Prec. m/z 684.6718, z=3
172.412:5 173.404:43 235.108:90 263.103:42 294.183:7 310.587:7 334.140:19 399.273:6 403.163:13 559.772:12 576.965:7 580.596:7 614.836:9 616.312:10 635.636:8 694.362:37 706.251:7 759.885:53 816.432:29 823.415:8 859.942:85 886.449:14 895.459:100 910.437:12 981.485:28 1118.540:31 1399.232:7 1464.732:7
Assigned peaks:
294.18	y2 +FK
823.42	y6
910.44	y7 +S
981.49	y8 +A
1118.54	y9 +H
559.77	y9++
616.31	y10++ +L
694.36	y12++ +GV
759.89	y13++ +M
816.43	y14++ +L
859.94	y15++ +S
895.46	y16++ +A
263.10	b2 +DF
334.14	b3 +A
886.45	y16-H2O++
403.16	b4-H2O
235.11	a2
Putative peptide: DFASLMGVLHASNWTQFK, 0.99
Modified residues: none
Chemical formula: C94H138N24O26S
Bonds covered: 11 of 17
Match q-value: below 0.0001
From protein: Acyl-homoserine lactone acylase QuiP (quiP, A0A0D8FX35)
Protein positions: 432-449
Neutral mass: 2050.994 Da

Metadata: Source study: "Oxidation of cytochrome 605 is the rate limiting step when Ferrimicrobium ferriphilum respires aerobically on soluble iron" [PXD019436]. The analysed material came from Ferrimicrobium acidiphilum DSM 19497. Recorded for this sample: strain: DSM 19497; material: cells. Digested with trypsin. The fragmentation method was HCD, and the measurements were made on Orbitrap Fusion.